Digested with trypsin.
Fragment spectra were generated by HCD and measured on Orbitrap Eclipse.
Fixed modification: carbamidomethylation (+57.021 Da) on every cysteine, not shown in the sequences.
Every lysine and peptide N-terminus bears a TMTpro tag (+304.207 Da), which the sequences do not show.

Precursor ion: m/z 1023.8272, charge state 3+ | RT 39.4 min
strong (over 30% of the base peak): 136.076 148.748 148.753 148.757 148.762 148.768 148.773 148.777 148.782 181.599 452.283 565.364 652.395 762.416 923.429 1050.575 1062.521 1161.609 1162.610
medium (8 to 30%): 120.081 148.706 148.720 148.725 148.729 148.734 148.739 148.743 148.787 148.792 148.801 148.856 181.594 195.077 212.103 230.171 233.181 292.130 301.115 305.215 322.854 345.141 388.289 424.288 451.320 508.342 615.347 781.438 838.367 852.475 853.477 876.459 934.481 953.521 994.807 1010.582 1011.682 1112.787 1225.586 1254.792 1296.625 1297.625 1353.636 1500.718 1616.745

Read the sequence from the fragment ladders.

With a charge of 3+, the precursor at m/z 1023.8272 amounts to 3068.460 Da as a neutral molecule.

y-ion series, C-terminus onward, starting at 19.018 (water plus a proton):
y1 451.320: +432.302 = K(+304.21)
y2 508.342: +57.022 = G
y3 565.364: +57.022 = G
y4 652.395: +87.031 = S
y5 781.438: +129.043 = E
y6 852.475: +71.037 = A
y7 953.521: +101.046 = T
y8 1050.575: +97.054 = P
From the last y ion up to MH+: 2018.89 = a gap that this step does not resolve

b ladder from the N-terminus, baseline proton = 1.007:
b1 452.283: +451.276 = F with the terminal +304.21
b2 615.347: +163.064 = Y
b3 762.416: +147.069 = F
b4 876.459: +114.043 = N
b? 1062.521: +186.062 = possibly W, or A + D, or E + G
b? 1225.586: +163.065 = Y
b? 1296.625: +71.039 = A
b? 1353.636: +57.011 = G
b? 1500.718: +147.082 = F

Given the precursor mass, the b ion at 1500.718 and the y ion at 1050.575 break bonds that are 519.18 apart: a gap that this step does not resolve

What the steps support is FYFN[186.062 Da]YAGF[519.18 Da]PTAESGGK; they leave the rest open.

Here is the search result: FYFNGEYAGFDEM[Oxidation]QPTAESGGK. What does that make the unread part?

186.062 Da is GE, whose residues add up to 186.064.
519.18 Da is DEM[Oxidation]Q, whose residues add up to 519.164.
The peptide's calculated mass is 3068.436 Da.

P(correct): 90%
Identified fragments: 120.081 imm(F), 136.076 imm(Y), 292.130 int YAG, 301.115 int NGE, 305.215 tag ion, 345.141 int AESG, 424.288 a1, 451.320 y1, 452.283 b1, 508.342 y2, 565.364 y3, 615.347 b2, 652.395 y4, 762.416 b3, 781.438 y5, 852.475 y6, 876.459 b4, 953.521 y7, 1050.575 y8, 1062.521 b6, 1161.609 y9-NH3, 1162.610 y9-NH3 13C, 1225.586 b7, 1296.625 b8, 1297.625 b8 13C, 1353.636 b9, 1500.718 b10